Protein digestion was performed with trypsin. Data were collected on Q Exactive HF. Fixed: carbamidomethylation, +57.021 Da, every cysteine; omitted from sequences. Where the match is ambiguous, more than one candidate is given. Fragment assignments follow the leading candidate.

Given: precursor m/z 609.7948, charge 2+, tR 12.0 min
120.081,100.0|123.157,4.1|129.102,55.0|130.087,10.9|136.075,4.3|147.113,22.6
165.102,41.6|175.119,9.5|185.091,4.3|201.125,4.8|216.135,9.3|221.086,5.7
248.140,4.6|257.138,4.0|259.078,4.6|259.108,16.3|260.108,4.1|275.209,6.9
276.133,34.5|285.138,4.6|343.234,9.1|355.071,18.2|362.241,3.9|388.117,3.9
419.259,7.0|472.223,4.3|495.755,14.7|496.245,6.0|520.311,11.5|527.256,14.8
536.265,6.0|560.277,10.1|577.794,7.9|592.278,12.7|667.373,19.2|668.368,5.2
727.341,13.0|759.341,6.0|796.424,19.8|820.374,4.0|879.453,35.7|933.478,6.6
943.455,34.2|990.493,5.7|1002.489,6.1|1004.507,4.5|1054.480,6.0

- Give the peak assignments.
  147.113 = y1 +K; 275.209 = y2 +K; 362.241 = y3 +S; 419.259 = y4 +G; 520.311 = y5 +T; 667.373 = y6 +F; 796.424 = y7 +E; 943.455 = y8 +M[Oxidation]; 472.223 = y8++; 536.265 = y9++ +Q; 276.133 = b2 +FQ; 129.102 = y1-H2O; 130.087 = y1-NH3; 879.453 = y8-CH4SO; 527.256 = y9-H2O++; 259.108 = b2-NH3; 1054.480 = b9-H2O; 248.140 = a2; 577.794 = precursor-CH4SO++; 216.135 = internal-SK; 120.081 = immonium F

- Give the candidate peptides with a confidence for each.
  FQM[Oxidation]EFTGSKK, probability 99%

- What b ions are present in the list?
  b2.

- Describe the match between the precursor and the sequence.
  theoretical_mz=609.7948; error=0.0 ppm.